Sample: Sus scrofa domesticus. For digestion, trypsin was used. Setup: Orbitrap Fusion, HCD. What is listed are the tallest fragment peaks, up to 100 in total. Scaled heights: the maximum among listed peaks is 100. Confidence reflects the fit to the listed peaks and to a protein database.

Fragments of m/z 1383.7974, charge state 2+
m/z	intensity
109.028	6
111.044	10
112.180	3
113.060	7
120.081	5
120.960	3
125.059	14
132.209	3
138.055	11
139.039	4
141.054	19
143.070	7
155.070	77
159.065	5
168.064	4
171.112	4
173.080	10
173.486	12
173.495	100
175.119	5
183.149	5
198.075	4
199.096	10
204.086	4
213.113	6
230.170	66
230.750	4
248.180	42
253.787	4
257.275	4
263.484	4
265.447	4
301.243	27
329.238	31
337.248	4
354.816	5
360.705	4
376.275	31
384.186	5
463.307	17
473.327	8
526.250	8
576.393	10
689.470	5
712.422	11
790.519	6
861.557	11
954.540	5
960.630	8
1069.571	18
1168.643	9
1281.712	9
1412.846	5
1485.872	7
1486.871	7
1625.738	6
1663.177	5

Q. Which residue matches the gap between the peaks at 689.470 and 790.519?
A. A difference of 101.049 is observed; it matches threonine (T), residue mass 101.048.

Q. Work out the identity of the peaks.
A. 376.275 [y1 +K[TMT6plex]], 463.307 [y2 +S], 576.393 [y3 +L], 689.470 [y4 +I], 790.519 [y5 +T], 861.557 [y6 +A], 960.630 [y7 +V], 1485.872 [y12], 329.238 [b1 +[TMT6plex]-V], 712.422 [b5], 954.540 [b7 +LE], 1069.571 [b8 +D], 1168.643 [b9 +V], 1281.712 [b10 +L], 301.243 [a1], 384.186 [PTAN internal], 526.250 [PLAED internal], 230.170 [tag ion], 1486.871 [y12 isotope]

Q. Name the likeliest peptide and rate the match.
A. [TMT6plex]-VPTANLEDVLPLAEDVATILSK[TMT6plex] [0.99]

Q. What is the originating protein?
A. Vitamin D-binding protein (GC, A0A8D0T3D6), residues 255 to 276.

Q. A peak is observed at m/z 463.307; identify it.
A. At m/z 463.307: y2, corresponding to the last 2 residues (SK), charge 1+.

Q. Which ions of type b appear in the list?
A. b1, b5, b7, b8, b9 and b10.

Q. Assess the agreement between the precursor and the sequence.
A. Calculated m/z 1383.7989 implies an error of -1.1 ppm.